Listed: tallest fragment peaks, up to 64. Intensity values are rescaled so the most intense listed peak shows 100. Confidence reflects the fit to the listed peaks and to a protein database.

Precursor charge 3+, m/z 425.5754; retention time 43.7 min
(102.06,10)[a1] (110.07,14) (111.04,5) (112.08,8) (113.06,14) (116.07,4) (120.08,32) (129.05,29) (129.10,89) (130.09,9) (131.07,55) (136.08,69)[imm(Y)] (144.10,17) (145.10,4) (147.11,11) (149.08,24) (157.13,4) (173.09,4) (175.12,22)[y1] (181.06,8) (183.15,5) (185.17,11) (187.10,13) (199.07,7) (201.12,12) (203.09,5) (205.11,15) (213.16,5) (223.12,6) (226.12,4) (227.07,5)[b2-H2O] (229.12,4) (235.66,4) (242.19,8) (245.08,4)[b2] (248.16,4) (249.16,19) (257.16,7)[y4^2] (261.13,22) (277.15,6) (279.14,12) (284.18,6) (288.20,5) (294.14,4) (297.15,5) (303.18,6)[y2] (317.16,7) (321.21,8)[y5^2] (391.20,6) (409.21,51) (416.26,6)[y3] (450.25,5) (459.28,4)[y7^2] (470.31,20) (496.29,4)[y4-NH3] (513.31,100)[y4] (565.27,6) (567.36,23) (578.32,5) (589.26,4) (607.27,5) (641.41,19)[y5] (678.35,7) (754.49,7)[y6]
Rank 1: EDLYLKPIQR
Certainty: 99%
Modified residues: none | Formula: C58H95N15O17 | Share of listed intensity explained: 29% | Cleavages seen: 8 of 9 | Source protein: Elongation factor 2 (EEF2, P13639) | Protein positions: 440-449 | Species: Homo sapiens | Observed mass: 1273.704 Da | Residues whose order the peaks leave open: E1-D2

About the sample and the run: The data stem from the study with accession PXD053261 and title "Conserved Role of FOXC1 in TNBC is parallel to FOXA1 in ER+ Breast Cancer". The sample originates from Homo sapiens. Experimental condition: strain: Hs578t; material: cells (chromatin lysate); health: triple-negative breast cancer; medium: DMEM/F-12 with 10% FBS; treatment: anti-FOXC1 pull-down; extract: RIME immunoprecipitation, on-bead tryptic digest. enzyme=trypsin. Data were collected with HCD fragmentation on Q Exactive HF.